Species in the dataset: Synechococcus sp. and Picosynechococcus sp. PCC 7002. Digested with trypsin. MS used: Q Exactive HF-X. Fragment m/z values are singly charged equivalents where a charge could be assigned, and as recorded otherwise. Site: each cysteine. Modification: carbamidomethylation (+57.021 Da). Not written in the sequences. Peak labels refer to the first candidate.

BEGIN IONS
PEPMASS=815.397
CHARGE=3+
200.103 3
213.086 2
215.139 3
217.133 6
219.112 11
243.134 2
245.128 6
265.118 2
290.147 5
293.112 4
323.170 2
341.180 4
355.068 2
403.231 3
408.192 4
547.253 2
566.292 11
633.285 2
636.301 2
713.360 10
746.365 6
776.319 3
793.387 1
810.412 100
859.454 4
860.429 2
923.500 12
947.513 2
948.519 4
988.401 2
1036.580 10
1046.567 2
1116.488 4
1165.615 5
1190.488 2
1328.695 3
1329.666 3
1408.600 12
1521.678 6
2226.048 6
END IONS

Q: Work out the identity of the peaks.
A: 403.231 = y3 +IDR; 566.292 = y4 +Y; 713.360 = y5 +F; 810.412 = y6 +P; 923.500 = y7 +L; 1036.580 = y8 +L; 1165.615 = y9 +E; 1328.695 = y10 +Y; 2226.048 = y18; 219.112 = b2 +AF; 290.147 = b3 +A; 547.253 = b5 +QE; 776.319 = b7 +DN; 988.401 = b9 +PD; 1116.488 = b10 +K; 1408.600 = b12 +YE; 1521.678 = b13 +L; 793.387 = y6-NH3; 200.103 = int. AQ; 213.086 = int. PD; 215.139 = int. EL-CO; 217.133 = int. PF-CO; 243.134 = int. EL; 245.128 = int. PF; 265.118 = int. YE-CO; 293.112 = int. YE; 341.180 = int. PDK; 408.192 = int. PFY; 633.285 = int. PDKYE; 636.301 = int. PFYID

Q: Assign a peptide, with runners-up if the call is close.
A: AFAQEDNPDKYELLPFYIDR [99%]

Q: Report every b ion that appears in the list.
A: b2, b3, b5, b7, b9, b10, b12 and b13.

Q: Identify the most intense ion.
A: The peak at m/z 810.412 comes from y6, that is, the last 6 residues (PFYIDR), charge 1+.